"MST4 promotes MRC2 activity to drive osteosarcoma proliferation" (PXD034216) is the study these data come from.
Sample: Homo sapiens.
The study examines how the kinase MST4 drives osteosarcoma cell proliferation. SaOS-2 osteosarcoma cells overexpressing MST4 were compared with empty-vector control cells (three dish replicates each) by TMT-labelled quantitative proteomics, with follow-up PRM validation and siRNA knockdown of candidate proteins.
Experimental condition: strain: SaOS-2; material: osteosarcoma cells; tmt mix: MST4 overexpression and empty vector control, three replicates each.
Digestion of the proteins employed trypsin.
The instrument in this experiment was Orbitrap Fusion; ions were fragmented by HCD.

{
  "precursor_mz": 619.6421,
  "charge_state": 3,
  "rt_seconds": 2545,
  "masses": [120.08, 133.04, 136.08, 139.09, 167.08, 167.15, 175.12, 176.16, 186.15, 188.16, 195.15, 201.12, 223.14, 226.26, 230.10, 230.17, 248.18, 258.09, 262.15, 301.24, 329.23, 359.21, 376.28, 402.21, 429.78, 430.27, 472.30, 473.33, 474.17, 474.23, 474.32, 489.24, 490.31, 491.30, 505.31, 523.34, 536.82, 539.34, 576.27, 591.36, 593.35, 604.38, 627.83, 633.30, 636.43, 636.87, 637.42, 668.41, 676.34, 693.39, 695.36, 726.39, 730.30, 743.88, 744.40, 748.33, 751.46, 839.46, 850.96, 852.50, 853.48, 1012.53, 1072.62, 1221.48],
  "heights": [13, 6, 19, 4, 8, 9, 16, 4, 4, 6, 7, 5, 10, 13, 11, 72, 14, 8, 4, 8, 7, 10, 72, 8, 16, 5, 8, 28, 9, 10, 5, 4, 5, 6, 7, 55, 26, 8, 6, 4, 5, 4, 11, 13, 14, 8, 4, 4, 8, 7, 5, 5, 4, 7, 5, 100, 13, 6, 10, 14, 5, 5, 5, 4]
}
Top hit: (tmt)-GDSSGDPC(cam)TDLFK(tmt) (prob. 99%)
Formula: C73[13C]8H127N17[15N]2O28S | Calculated mass: 1855.9028 Da | Explained intensity: 50% | Backbone bonds with an ion: 11 of 12 | From protein: TP53-regulated inhibitor of apoptosis 1 (TRIAP1, O43715) | Organism: Homo sapiens | Stretches of unproven order: G1-D2
Explained peaks:
376.28 y1
523.34 y2
636.43 y3
751.46 y4
852.50 y5
1012.53 y6
402.21 b2
489.24 b3
576.27 b4
633.30 b5
748.33 b6
1221.48 b10
120.08 F immonium
133.04 C(cam) immonium
230.17 whole tag